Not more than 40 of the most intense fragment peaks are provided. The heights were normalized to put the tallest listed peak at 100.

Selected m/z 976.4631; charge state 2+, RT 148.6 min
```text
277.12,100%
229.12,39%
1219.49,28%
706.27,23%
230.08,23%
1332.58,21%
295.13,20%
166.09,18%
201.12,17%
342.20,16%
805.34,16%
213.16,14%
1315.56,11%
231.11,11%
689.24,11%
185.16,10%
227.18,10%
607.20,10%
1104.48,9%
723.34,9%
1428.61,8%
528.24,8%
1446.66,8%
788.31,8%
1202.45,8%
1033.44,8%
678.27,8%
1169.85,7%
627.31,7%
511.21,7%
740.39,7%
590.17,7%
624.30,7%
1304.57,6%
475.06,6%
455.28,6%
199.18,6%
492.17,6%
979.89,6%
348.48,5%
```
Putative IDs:
1) DNFDDVVNNADIILVEF, 0.98
Mods: none | Formula: C87H130N20O31 | Theoretical neutral mass: 1950.9211 Da | Precursor error: -4.8 ppm | Explained intensity: 82% | Bond coverage: 11 of 16 | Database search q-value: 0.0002
Peak identities:
166.09,y1
185.16,int(LV-28)
199.18,int(II-28)
201.12,int(DI-28)
213.16,int(LV)
227.18,int(II)
229.12,int(DI)
230.08,b2
277.12,y2-18
295.13,y2
342.20,int(DII)
492.17,b4
590.17,b5-17
607.20,b5
689.24,b6-17
706.27,b6
788.31,b7-17
805.34,b7
1033.44,b9
1104.48,b10
1202.45,b11-17
1219.49,b11
1304.57,a12
1315.56,b12-17
1332.58,b12
1428.61,b13-17

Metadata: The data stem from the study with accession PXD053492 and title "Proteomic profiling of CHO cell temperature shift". The sample analysed here came from Cricetulus griseus. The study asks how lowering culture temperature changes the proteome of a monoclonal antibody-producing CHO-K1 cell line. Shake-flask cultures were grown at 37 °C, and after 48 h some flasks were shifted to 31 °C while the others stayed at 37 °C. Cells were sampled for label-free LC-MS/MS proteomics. Digestion enzyme: trypsin. Peptides were fragmented with HCD and the spectra were recorded on Orbitrap Eclipse.